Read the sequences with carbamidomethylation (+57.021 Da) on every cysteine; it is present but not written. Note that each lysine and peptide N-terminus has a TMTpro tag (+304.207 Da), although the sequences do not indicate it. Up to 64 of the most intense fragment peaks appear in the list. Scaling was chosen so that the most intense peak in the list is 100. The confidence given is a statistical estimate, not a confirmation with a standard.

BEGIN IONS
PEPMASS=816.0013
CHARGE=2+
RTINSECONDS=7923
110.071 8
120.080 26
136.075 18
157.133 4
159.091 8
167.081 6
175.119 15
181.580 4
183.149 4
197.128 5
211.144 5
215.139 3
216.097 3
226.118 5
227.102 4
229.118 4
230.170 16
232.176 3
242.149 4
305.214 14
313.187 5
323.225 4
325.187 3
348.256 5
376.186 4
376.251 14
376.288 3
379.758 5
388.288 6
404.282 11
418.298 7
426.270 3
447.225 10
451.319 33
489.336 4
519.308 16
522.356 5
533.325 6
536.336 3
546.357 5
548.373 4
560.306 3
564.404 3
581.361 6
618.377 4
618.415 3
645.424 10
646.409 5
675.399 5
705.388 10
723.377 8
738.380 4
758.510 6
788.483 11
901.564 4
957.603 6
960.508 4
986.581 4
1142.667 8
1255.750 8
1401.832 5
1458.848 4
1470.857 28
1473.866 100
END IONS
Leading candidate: ALGVLAQLIWSR [high, 99%]
Calculated mass: 1629.9891 Da
Explained intensity: 19%
Backbone bonds with an ion: 7 of 11
Protein: Citrate synthase, mitochondrial (Cs, Q9CZU6)
Location: 429-440
Annotation: 175.12 y1 +R, 986.58 y8, 1142.67 y10 +GV, 1255.75 y11 +L, 376.25 b1 +A, 489.34 b2 +L, 546.36 b3 +G, 645.42 b4 +V, 758.51 b5 +L, 957.60 b7 +AQ, 348.26 a1, 159.09 imm. W, 305.21 cleaved tag

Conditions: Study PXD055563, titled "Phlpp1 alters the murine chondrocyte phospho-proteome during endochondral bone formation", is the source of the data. The sample was sourced from Mus musculus. Recorded for this sample: material: chondrocytes; extract: total protein (unenriched); fraction: 05. Proteolysis: trypsin. Recorded on Orbitrap Fusion Lumos.